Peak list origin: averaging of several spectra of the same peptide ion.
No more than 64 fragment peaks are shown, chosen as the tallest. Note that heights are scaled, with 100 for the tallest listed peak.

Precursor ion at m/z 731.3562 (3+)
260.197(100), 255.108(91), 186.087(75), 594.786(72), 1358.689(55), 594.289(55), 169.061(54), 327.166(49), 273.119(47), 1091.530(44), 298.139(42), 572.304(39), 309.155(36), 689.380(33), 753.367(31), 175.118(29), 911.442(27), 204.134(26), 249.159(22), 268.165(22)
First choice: ANSVDTVM(+15.99)GPLTWDEKGDLK (probable)
Mods: oxidation on M8; Molecular formula: C94H150N24O34S; Taxon: Escherichia coli; Order not shown by the fragments: A1-N2, V4-V7, G9-L11, T12-D14, E15-D18, L19-K20
Interpreted peaks:
260.197	y2
255.108	b3-H2O
186.087	b2
1358.689	y12
169.061	b2-NH3
273.119	b3
1091.530	y9
689.380	y6
753.367	y13²⁺
268.165	GPL internal

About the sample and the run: The sample material stems from Escherichia coli. Fragmentation: HCD.